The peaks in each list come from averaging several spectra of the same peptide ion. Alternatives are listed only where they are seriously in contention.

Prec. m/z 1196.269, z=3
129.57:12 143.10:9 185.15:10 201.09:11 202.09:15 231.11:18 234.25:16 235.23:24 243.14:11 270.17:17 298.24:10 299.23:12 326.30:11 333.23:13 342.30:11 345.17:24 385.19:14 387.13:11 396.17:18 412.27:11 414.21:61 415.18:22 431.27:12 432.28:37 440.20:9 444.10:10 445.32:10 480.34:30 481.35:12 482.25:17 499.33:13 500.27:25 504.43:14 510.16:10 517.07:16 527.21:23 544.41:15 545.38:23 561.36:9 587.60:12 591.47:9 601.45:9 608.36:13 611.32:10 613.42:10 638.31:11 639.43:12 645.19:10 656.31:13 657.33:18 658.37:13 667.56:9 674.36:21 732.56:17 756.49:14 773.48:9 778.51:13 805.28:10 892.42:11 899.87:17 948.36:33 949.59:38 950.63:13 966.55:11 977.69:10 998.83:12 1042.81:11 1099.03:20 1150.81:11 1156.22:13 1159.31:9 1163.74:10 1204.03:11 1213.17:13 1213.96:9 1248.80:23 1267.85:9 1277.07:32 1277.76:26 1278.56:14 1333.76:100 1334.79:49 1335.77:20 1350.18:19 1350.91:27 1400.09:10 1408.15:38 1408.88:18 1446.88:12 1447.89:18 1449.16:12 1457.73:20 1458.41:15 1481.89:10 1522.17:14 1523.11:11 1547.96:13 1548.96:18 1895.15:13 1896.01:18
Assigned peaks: 1333.76 -> y13, 414.21 -> b4-H2O, 1334.79 -> y13 iso1, 949.59 -> y9, 1408.15 -> y27++, 432.28 -> b4, 948.36 -> y18++, 1277.07 -> y25++, 480.34 -> y4, 345.17 -> b3, 545.38 -> b5, 674.36 -> b6, 1350.18 -> y26++, 231.11 -> b2, 1896.01 -> y18 iso1, 657.33 -> b6-NH3, 234.25 -> y2, 1522.17 -> y29++, 656.31 -> b6-H2O, 1156.22 -> y22++, 608.36 -> y5, 1547.96 -> y15, 1895.15 -> y18, 950.63 -> y9 iso1, 778.51 -> y7, 333.23 -> y3, 1446.88 -> y14, 998.83 -> y19++, 481.35 -> y4 iso1, 892.42 -> y8, 667.56 -> y13++, 773.48 -> b7
Assignment: DDNSLEVDFGALDLSTPHLTLPSSIGNGLQFVSK
Conf.: 99%
Alternative assignments: -
Calculated monoisotopic mass: 3585.7839 Da

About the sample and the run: The specimen is from Zea mays. Fragment ions were generated by HCD. Low-resolution MS/MS; allow 0.5 m/z on fragment masses.